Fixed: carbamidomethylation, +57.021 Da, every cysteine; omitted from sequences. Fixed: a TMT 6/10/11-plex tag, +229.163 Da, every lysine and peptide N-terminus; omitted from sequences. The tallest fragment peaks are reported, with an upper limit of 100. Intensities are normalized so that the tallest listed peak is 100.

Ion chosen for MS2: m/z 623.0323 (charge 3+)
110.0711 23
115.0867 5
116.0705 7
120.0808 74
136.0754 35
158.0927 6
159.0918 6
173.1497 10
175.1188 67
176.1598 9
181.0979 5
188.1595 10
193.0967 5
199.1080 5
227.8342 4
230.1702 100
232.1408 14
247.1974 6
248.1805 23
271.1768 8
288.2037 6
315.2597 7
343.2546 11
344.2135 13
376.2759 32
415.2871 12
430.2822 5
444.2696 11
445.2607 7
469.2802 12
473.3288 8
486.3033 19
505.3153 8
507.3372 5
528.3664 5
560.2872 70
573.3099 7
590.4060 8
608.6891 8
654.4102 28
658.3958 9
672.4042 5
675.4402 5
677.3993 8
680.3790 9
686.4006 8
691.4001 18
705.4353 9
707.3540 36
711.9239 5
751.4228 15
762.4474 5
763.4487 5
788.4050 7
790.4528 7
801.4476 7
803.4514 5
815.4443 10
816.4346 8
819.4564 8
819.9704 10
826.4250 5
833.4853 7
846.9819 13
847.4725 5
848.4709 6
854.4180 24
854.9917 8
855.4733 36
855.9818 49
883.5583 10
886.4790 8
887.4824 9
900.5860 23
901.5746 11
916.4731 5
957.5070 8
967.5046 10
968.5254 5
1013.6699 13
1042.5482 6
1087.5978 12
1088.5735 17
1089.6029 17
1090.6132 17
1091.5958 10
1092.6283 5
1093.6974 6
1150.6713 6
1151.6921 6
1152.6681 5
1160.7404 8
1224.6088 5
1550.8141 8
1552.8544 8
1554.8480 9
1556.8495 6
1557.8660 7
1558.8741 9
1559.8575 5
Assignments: 120.0808 -> Imm-F; 158.0927 -> y1-NH3; 175.1188 -> y1; 230.1702 -> tag ion; 271.1768 -> y2-NH3; 288.2037 -> y2; 344.2135 -> b1; 445.2607 -> b2; 469.2802 -> y4-NH3; 486.3033 -> y4; 507.3372 -> y7++; 560.2872 -> b3; 654.4102 -> y9++; 675.4402 -> FIGK internal; 691.4001 -> b8++; 707.3540 -> b4; 711.9239 -> y10++; 762.4474 -> y11++; 790.4528 -> b10++; 826.4250 -> a5; 846.9819 -> b11++; 854.4180 -> b5; 883.5583 -> y6-NH3; 900.5860 -> y6; 967.5046 -> b6; 1013.6699 -> y7; 1160.7404 -> y8
Call: NTDFFIGKPTLR
Confidence: 0.99
Modified residues: only the fixed ones | Molecular formula: C81[13C]8H141N19[15N]2O22 | Theoretical neutral mass: 1866.0769 Da | Precursor error: -1.0 ppm | Explained intensity: 45% | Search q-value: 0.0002 | Precursor neutral mass: 1866.075 Da

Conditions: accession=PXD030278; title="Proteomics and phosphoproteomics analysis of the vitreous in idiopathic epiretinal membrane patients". The sample material stems from Homo sapiens. Recorded for this sample: material: vitreous humor. The peptides come from proteins digested with trypsin. For these measurements the instrument was Orbitrap Exploris 480 and fragmentation was done by HCD.